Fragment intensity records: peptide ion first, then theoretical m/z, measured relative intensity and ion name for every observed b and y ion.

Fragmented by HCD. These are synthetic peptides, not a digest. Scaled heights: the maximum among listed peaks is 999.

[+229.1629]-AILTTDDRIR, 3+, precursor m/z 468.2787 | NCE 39
{175.119, 470} y1;
{222.656, 470} y3 2+;
{280.169, 869} y4 2+;
{288.203, 270} y2;
{301.207, 839} b1;
{337.683, 20} y5 2+;
{388.206, 20} y6 2+;
{414.291, 999} b2;
{438.730, 30} y7 2+;
{444.304, 100} y3;
{495.272, 40} y8 2+;
{527.375, 360} b3;
{551.814, 30} y9 2+;
{558.317, 30} b8 2+;
{559.331, 50} y4;
{628.423, 80} b4;
{674.358, 20} y5;
{775.406, 10} y6;
{844.498, 60} b6;
{876.453, 20} y7;
{959.525, 30} b7

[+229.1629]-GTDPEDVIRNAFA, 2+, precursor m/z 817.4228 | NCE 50
{237.123, 60} y2;
{287.192, 150} b1;
{388.239, 120} b2;
{503.266, 999} b3;
{578.305, 30} y5;
{600.319, 70} b4;
{691.389, 20} y6;
{729.362, 70} b5;
{790.457, 60} y7;
{844.389, 400} b6;
{943.457, 30} b7;
{1131.579, 50} y10

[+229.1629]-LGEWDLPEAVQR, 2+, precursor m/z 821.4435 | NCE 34
{175.119, 250} y1;
{303.178, 50} y2;
{343.254, 270} b1;
{400.276, 80} b2;
{402.246, 30} y3;
{473.283, 280} y4;
{529.318, 270} b3;
{602.326, 20} y5;
{699.378, 210} y6;
{715.398, 70} b4;
{812.462, 999} y7;
{830.425, 899} b5;
{927.489, 90} y8;
{943.509, 340} b6;
{1040.561, 10} b7;
{1113.569, 140} y9;
{1169.604, 120} b8;
{1240.641, 100} b9;
{1242.611, 30} y10;
{1299.633, 230} y11;
{1339.710, 70} b10;
{1467.768, 60} b11

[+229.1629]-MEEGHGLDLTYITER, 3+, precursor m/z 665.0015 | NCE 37
{175.119, 280} y1;
{304.162, 30} y2;
{361.211, 60} b1;
{405.209, 110} y3;
{407.192, 619} b5 2+;
{435.702, 719} b6 2+;
{490.253, 140} b2;
{492.245, 100} b7 2+;
{518.293, 130} y4;
{549.758, 739} b8 2+;
{606.300, 40} b9 2+;
{619.296, 270} b3;
{656.824, 20} b10 2+;
{676.317, 999} b4;
{681.357, 250} y5;
{782.404, 380} y6;
{813.376, 70} b5;
{870.398, 50} b6;
{895.488, 330} y7;
{1010.515, 370} y8;
{1098.509, 30} b8;
{1123.599, 120} y9;
{1180.621, 320} y10

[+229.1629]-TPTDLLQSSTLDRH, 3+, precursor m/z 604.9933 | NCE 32
{156.077, 90} y1;
{312.178, 110} y2;
{321.172, 20} y5 2+;
{331.218, 80} b1;
{364.688, 40} y6 2+;
{408.204, 60} y7 2+;
{427.205, 80} y3;
{472.233, 50} y8 2+;
{528.775, 30} y9 2+;
{529.318, 20} b3;
{540.289, 110} y4;
{585.317, 10} y10 2+;
{641.337, 140} y5;
{644.345, 999} b4;
{728.369, 260} y6;
{741.881, 10} y13 2+;
{757.429, 999} b5;
{815.401, 569} y7;
{829.452, 60} b13 2+;
{870.513, 370} b6;
{943.459, 330} y8;
{998.572, 40} b7;
{1056.543, 50} y9

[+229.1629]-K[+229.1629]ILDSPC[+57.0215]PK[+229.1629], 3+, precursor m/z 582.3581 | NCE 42
{237.168, 30} y2 2+;
{294.218, 260} b1 2+;
{350.760, 180} b2 2+;
{376.276, 230} y1;
{407.302, 130} b3 2+;
{464.815, 949} b4 2+;
{473.328, 999} y2;
{508.331, 150} b5 2+;
{556.858, 40} b6 2+;
{587.428, 160} b1;
{633.359, 140} y3;
{636.873, 40} b7 2+;
{700.512, 70} b2;
{730.412, 200} y4;
{817.444, 210} y5;
{928.623, 240} b4;
{932.471, 50} y6;
{1015.655, 60} b5;
{1045.555, 40} y7;
{1158.639, 30} y8;
{1272.739, 20} b7

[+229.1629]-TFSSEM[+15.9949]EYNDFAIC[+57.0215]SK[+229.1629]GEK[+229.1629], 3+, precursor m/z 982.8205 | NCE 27
{331.218, 180} b1;
{376.276, 350} y1;
{478.286, 130} b2;
{503.818, 120} y5 2+;
{562.340, 230} y3;
{565.318, 100} b3;
{583.834, 210} y6 2+;
{640.376, 110} y7 2+;
{652.350, 90} b4;
{675.894, 120} y8 2+;
{749.429, 999} y9 2+;
{781.393, 150} b5;
{806.942, 150} y10 2+;
{863.964, 130} y11 2+;
{928.428, 100} b6;
{945.495, 220} y12 2+;
{1006.630, 130} y5;
{1010.017, 80} y13 2+;
{1057.471, 70} b7;
{1083.534, 100} y14 2+;
{1166.660, 190} y6;
{1193.061, 90} b16 2+;
{1286.093, 80} b18 2+;
{1449.604, 110} b10

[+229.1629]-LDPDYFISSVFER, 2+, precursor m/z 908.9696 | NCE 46
{175.119, 579} y1;
{304.162, 80} y2;
{343.254, 320} b1;
{451.230, 90} y3;
{458.281, 999} b2;
{550.298, 50} y4;
{555.334, 20} b3;
{637.330, 60} y5;
{670.361, 649} b4;
{724.362, 70} y6;
{833.424, 320} b5;
{837.446, 40} y7;
{980.493, 150} b6;
{984.515, 30} y8;
{1093.577, 20} b7;
{1147.578, 150} y9;
{1262.605, 10} y10;
{1359.658, 110} y11

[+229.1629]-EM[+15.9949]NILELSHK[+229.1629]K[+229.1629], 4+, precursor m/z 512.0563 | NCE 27
{290.869, 40} y3 3+;
{319.880, 40} y4 3+;
{357.574, 120} y5 3+;
{367.270, 80} y2 2+;
{376.276, 80} y1;
{400.589, 80} y6 3+;
{435.800, 280} y3 2+;
{438.283, 120} y7 3+;
{479.316, 599} y4 2+;
{506.248, 40} b2;
{535.858, 559} y5 2+;
{557.316, 40} b10 3+;
{600.379, 999} y6 2+;
{620.291, 360} b3;
{656.921, 759} y7 2+;
{733.375, 240} b4;
{846.459, 40} b5;
{975.502, 80} b6

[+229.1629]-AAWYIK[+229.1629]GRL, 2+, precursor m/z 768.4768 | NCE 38
{288.203, 60} y2;
{301.207, 999} b1;
{345.224, 130} y3;
{372.244, 999} b2;
{558.324, 490} b3;
{582.858, 90} y7 2+;
{596.368, 200} b6 2+;
{618.377, 70} y8 2+;
{624.879, 60} b7 2+;
{702.482, 140} y4;
{702.929, 460} b8 2+;
{721.387, 440} b4;
{815.566, 240} y5;
{834.471, 220} b5;
{978.630, 370} y6;
{1164.709, 400} y7;
{1235.746, 509} y8

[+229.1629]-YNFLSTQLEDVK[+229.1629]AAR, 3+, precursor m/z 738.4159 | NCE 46
{175.119, 659} y1;
{246.156, 120} y2;
{317.193, 130} y3;
{337.729, 20} y4 2+;
{387.263, 360} y5 2+;
{393.234, 430} b1;
{444.777, 60} y6 2+;
{507.276, 999} b2;
{509.298, 20} y7 2+;
{565.840, 20} y8 2+;
{654.345, 799} b3;
{674.451, 60} y4;
{723.909, 30} y11 2+;
{767.429, 310} b4;
{773.519, 270} y5;
{854.461, 170} b5;
{888.546, 80} y6;
{955.509, 50} b6;
{1017.589, 70} y7;
{1083.567, 50} b7;
{1130.673, 90} y8;
{1258.732, 30} y9;
{1359.779, 40} y10;
{1446.811, 40} y11